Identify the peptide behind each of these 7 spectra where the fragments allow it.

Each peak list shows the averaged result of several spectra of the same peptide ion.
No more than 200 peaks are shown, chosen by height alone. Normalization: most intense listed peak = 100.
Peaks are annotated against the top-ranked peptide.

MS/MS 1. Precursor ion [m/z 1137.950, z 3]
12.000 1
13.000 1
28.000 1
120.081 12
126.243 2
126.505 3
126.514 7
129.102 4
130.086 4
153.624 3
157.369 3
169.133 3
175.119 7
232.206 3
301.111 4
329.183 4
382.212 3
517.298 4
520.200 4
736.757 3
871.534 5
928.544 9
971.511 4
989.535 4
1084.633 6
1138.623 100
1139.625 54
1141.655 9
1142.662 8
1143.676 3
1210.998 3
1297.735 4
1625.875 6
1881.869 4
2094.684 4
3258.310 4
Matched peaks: 120.081 = immonium F; 129.102 = y1-H2O; 130.086 = y1-NH3; 517.298 = y4; 871.534 = y8; 928.544 = y9; 1084.633 = y11; 1141.655 = y12; 1142.662 = y12 isotope; 1143.676 = y12 2nd isotope; 1297.735 = y14
ID: VTHQMLFNTDQVIEVFVIGVGGVGGALLEQLK [0.60]

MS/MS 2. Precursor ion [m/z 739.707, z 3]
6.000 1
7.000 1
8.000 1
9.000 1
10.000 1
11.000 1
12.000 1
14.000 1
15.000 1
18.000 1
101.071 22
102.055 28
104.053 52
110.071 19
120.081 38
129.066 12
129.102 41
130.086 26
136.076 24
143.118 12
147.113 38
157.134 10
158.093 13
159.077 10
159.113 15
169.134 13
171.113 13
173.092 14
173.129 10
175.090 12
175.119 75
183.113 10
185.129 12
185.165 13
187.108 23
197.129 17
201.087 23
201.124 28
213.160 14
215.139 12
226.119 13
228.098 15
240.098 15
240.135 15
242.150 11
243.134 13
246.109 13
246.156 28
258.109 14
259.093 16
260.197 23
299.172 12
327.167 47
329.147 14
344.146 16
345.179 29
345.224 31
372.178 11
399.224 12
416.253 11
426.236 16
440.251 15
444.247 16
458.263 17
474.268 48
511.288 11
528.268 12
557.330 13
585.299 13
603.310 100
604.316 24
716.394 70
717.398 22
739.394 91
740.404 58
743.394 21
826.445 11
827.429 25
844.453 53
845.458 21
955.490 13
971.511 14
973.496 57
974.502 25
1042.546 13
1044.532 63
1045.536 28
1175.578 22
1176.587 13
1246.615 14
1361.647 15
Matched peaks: 101.071 = immonium Q; 102.055 = immonium E; 104.053 = immonium M; 143.118 = int(VA-CO); 157.134 = int(LA-CO); 158.093 = y1-NH3; 159.077 = int(GT); 159.113 = a2; 171.113 = int(VA); 173.092 = int(AE-CO); 173.129 = int(TV-CO); 175.119 = y1; 183.113 = int(TV-H2O); 185.129 = int(LA); 185.165 = int(VL-CO); 187.108 = b2; 201.087 = int(AE); 201.124 = int(TV); 213.160 = int(VL); 215.139 = int(IE-CO); 226.119 = b3-H2O; 228.098 = int(SGT-H2O); 240.098 = int(EQ-H2O); 242.150 = int(QI); 243.134 = int(IE); 246.109 = int(SGT); 246.156 = y2; 258.109 = int(EQ); 259.093 = int(EE); 327.167 = b4-H2O; 329.147 = int(AEQ); 344.146 = int(DID); 345.179 = b4; 345.224 = y3; 372.178 = int(IEE); 399.224 = int(VLAD); 416.253 = a5; 426.236 = b5-H2O; 444.247 = b5; 474.268 = y4; 557.330 = b6; 585.299 = y5-H2O; 603.310 = y5; 604.316 = y5 isotope; 716.394 = y6; 717.398 = y6 isotope; 743.394 = b8; 826.445 = y7-H2O; 827.429 = y7-NH3; 844.453 = y7; 845.458 = y7 isotope; 955.490 = y8-H2O; 971.511 = b10; 973.496 = y8; 974.502 = y8 isotope; 1042.546 = b11; 1044.532 = y9; 1045.536 = y9 isotope; 1175.578 = y10; 1176.587 = y10 isotope; 1246.615 = y11; 1361.647 = y12
ID: VSGTVLADIDAMAEQIEEVAR [0.99]
Calculated mass: 2216.0995 Da

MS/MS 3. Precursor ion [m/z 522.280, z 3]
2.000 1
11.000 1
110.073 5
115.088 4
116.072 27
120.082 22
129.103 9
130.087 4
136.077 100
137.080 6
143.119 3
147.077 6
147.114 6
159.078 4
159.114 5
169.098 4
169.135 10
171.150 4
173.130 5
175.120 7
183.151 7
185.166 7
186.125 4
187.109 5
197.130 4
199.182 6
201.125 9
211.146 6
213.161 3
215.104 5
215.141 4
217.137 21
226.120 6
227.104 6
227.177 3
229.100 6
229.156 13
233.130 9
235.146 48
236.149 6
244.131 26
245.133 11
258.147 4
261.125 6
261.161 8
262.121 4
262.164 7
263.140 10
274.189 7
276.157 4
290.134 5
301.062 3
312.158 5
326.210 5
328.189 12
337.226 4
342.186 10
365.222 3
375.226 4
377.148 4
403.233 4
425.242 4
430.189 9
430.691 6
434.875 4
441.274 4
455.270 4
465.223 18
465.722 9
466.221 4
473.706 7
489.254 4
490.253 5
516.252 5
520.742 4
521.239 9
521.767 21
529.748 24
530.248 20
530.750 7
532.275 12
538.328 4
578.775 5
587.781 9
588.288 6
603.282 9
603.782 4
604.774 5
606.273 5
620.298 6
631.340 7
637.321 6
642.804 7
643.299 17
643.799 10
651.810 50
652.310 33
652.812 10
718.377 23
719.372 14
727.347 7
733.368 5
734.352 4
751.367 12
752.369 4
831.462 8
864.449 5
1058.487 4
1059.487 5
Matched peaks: 120.082 = immonium F; 129.103 = y1-H2O; 130.087 = y1-NH3; 136.077 = immonium Y; 137.080 = immonium Y isotope; 147.114 = y1; 187.109 = a2; 215.104 = b2; 258.147 = y2-H2O; 276.157 = y2; 328.189 = b3; 375.226 = y3; 377.148 = int(NFD); 441.274 = b4; 489.254 = y12+++; 490.253 = y4; 538.328 = b5; 620.298 = y5-NH3; 637.321 = y5; 751.367 = y6; 752.369 = y6 isotope; 864.449 = y7
ID: VDLLPYLNFDVEK [0.99]
Calculated mass: 1563.8185 Da

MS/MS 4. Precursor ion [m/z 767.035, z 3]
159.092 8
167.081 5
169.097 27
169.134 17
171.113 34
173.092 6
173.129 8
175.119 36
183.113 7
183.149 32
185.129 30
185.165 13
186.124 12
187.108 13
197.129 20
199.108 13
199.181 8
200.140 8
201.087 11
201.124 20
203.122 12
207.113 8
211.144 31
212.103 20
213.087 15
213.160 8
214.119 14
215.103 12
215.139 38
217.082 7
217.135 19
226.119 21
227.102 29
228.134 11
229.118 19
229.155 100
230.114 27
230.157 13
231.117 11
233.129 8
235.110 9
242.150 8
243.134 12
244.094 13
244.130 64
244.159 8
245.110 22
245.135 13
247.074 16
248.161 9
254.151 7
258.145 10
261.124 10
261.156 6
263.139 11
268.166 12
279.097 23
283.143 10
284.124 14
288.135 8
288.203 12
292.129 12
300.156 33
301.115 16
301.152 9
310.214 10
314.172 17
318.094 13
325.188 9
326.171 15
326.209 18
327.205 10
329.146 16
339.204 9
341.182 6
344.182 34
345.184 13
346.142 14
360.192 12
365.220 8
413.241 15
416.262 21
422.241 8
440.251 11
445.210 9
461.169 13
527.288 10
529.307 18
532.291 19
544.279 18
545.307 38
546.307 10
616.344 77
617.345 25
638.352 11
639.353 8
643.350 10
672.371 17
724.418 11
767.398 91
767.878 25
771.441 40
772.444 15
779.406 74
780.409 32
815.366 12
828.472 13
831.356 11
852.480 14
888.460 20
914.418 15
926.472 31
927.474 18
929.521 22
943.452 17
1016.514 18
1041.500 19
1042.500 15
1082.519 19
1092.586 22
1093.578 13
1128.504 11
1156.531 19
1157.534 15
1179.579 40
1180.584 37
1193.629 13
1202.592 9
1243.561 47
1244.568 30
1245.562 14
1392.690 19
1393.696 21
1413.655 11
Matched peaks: 171.113 = b2; 175.119 = y1; 258.145 = int(GLS); 288.203 = y2; 300.156 = b3; 301.115 = int(DQG); 314.172 = int(AEI); 318.094 = int(SDD); 329.146 = int(AEQ); 346.142 = int(MVD); 413.241 = b4; 416.262 = y3; 445.210 = int(AEIM); 527.288 = y4-H2O; 544.279 = b5; 545.307 = y4; 546.307 = y4 isotope; 616.344 = y5; 617.345 = y5 isotope; 643.350 = b6; 779.406 = y6; 780.409 = y6 isotope; 926.472 = y7; 927.474 = y7 isotope; 943.452 = b9; 1041.500 = y8; 1042.500 = y8 isotope; 1156.531 = y9; 1157.534 = y9 isotope; 1243.561 = y10; 1244.568 = y10 isotope; 1245.562 = y10 2nd isotope; 1413.655 = y12
ID: VAEIMVDQGLSDDFYAEQLR [0.99]
Calculated mass: 2298.0838 Da

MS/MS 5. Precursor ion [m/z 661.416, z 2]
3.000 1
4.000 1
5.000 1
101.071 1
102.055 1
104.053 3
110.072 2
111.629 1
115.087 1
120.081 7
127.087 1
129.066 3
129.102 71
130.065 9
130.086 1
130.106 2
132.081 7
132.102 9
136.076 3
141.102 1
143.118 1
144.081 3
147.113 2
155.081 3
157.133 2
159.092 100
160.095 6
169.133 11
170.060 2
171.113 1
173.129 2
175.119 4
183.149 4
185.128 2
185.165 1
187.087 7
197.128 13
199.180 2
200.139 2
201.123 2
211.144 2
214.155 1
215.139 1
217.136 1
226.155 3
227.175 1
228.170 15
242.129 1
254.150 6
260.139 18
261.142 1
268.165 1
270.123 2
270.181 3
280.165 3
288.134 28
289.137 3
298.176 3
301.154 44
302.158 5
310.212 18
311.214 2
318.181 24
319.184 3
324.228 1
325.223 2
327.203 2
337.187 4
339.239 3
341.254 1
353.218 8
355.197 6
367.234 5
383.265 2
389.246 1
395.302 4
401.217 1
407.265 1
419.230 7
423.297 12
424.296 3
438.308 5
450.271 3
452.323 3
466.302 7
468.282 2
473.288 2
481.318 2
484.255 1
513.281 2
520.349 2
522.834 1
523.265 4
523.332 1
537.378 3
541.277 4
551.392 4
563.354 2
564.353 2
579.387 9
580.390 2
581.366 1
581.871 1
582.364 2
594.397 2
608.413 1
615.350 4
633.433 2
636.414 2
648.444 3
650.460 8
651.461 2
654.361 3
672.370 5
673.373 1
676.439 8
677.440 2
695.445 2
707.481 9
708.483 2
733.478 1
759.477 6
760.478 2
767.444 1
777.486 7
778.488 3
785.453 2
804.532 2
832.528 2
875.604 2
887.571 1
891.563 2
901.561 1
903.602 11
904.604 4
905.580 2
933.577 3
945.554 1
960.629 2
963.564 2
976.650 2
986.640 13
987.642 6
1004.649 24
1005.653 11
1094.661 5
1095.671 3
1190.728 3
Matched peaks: 132.102 = y1; 159.092 = immonium W; 160.095 = immonium W isotope; 211.144 = b2-NH3; 228.170 = b2; 254.150 = int(GPV); 268.165 = int(LGP); 280.165 = int(PVT-H2O); 298.176 = int(PVT); 310.212 = int(PVL); 311.214 = int(PVL) isotope; 318.181 = y2; 319.184 = y2 isotope; 325.223 = b3; 355.197 = int(GPVT); 367.234 = int(LGPV); 383.265 = int(VLLG); 401.217 = y3-H2O; 407.265 = b4-NH3; 419.230 = y3; 423.297 = int(PVLL); 424.296 = int(PVLL) isotope; 438.308 = int(KPVL); 484.255 = int(PVTW); 520.349 = b5-NH3; 537.378 = b5; 615.350 = y5; 633.433 = b6-NH3; 650.460 = b6; 651.461 = b6 isotope; 654.361 = y6-H2O; 672.370 = y6; 673.373 = y6 isotope; 707.481 = b7; 708.483 = b7 isotope; 767.444 = y7-H2O; 785.453 = y7; 804.532 = b8; 875.604 = a9; 903.602 = b9; 904.604 = b9 isotope; 976.650 = a10; 986.640 = b10-H2O; 987.642 = b10-H2O isotope; 1004.649 = b10; 1005.653 = b10 isotope; 1094.661 = y10; 1095.671 = y10 isotope; 1190.728 = b11
ID: VKPVLLGPVTWL [0.99]
Calculated mass: 1320.8169 Da

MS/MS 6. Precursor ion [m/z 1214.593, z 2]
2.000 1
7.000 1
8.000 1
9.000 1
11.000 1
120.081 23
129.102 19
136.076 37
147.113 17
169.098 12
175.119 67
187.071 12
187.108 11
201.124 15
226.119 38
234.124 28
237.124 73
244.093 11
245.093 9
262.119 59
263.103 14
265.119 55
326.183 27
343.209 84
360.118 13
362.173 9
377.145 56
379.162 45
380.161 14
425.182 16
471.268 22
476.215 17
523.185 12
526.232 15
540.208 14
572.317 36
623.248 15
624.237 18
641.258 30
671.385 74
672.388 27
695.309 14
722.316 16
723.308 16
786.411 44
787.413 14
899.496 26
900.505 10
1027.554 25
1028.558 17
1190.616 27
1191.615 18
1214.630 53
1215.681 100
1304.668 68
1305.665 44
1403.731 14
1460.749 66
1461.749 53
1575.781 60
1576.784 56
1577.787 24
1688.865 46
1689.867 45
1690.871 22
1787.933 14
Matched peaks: 120.081 = immonium F; 136.076 = immonium Y; 169.098 = int(PA); 175.119 = y1; 201.124 = int(VT); 226.119 = int(QP); 234.124 = int(NF-CO); 237.124 = a2; 262.119 = int(NF); 263.103 = int(FD); 265.119 = b2; 326.183 = y3-NH3; 343.209 = y3; 362.173 = int(FDV); 377.145 = int(NFD); 379.162 = b3; 380.161 = b3 isotope; 425.182 = int(YNF); 471.268 = y4; 476.215 = int(NFDV); 526.232 = b4; 540.208 = int(YNFD); 572.317 = y5; 623.248 = b5-H2O; 624.237 = b5-NH3; 641.258 = b5; 671.385 = y6; 672.388 = y6 isotope; 722.316 = b6-H2O; 786.411 = y7; 787.413 = y7 isotope; 899.496 = y8; 900.505 = y8 isotope; 1027.554 = y9; 1028.558 = y9 isotope; 1190.616 = y10; 1191.615 = y10 isotope; 1304.668 = y11; 1305.665 = y11 isotope; 1403.731 = y12; 1460.749 = y13; 1461.749 = y13 isotope; 1575.781 = y14; 1576.784 = y14 isotope; 1577.787 = y14 2nd isotope; 1688.865 = y15; 1689.867 = y15 isotope; 1690.871 = y15 2nd isotope; 1787.933 = y16
ID: TYNFDVIDGVNYQIDVTQPAR [0.99]
Calculated mass: 2427.1707 Da

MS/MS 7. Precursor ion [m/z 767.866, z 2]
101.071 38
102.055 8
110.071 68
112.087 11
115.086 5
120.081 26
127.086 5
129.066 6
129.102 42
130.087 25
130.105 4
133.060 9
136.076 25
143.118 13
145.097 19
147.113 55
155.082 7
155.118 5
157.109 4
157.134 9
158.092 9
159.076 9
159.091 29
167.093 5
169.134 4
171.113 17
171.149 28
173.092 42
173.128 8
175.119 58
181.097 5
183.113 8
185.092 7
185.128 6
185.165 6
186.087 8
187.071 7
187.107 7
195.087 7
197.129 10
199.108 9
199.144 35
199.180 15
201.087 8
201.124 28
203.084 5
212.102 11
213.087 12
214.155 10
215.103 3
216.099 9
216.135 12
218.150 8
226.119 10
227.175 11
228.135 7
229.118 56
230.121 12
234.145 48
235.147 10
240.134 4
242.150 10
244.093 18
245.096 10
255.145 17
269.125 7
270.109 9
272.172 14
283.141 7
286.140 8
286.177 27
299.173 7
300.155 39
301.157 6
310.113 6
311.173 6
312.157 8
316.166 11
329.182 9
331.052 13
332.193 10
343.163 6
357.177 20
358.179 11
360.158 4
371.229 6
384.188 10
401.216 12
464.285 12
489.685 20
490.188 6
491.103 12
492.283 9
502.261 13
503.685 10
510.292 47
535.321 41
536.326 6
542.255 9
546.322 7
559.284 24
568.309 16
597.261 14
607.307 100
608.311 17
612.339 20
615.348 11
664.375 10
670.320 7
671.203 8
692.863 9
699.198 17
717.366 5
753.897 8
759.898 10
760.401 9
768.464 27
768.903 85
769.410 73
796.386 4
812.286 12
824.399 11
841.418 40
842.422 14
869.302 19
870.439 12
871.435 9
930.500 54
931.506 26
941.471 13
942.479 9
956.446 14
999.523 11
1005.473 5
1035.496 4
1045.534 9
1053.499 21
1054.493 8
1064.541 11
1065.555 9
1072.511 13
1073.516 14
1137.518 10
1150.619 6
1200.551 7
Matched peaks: 102.055 = immonium E; 112.087 = immonium R-NH3; 157.109 = y1-H2O; 158.092 = y1-NH3; 175.119 = y1; 201.124 = a2; 229.118 = b2; 230.121 = b2 isotope; 300.155 = b3; 301.157 = b3 isotope; 384.188 = y3-NH3; 401.216 = y3; 502.261 = y4; 615.348 = y5; 1072.511 = y10-CH4SO; 1073.516 = y10-CH4SO isotope
ID: VEAVM(+15.99)AGMDITPER [0.55]; or VEAVMAGM(+15.99)DITPER [0.30]
The fragments leave the site open.

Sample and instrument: The sample under study is from Escherichia coli. MS/MS fragmentation: HCD.